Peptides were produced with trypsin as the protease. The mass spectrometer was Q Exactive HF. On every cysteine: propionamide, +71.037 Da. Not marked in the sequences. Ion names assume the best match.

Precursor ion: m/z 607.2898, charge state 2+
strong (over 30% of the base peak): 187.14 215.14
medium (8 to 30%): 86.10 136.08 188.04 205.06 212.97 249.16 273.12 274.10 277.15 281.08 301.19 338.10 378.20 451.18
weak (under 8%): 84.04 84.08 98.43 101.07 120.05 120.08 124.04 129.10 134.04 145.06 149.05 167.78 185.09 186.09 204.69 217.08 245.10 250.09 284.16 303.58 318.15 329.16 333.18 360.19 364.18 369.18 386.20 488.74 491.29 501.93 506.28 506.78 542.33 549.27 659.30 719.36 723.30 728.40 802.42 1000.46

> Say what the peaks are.
134.04: y1 +D, 281.08: y2 +M[Oxidation], 338.10: y3 +G, 451.18: y4 +L, 723.30: y7 +SGQ, 215.14: b2 +TI, 378.20: b3 +Y, 491.29: b4 +I, 217.08: y2-CH4SO, 274.10: y3-CH4SO, 659.30: y7-CH4SO, 360.19: b3-H2O, 187.14: a2, 145.06: int(SG), 186.09: int(GQ), 205.06: int(GM[Oxidation]), 249.16: int(IY-CO), 273.12: int(SGQ), 277.15: int(IY), 318.15: int(LGM[Oxidation]), 364.18: int(YIS), 386.20: int(ISGQ), 84.04: imm Q-NH3, 86.10: imm L/I, 101.07: imm Q, 136.08: imm Y

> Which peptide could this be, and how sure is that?
TIYISGQLGM[Oxidation]D (confidence 99%)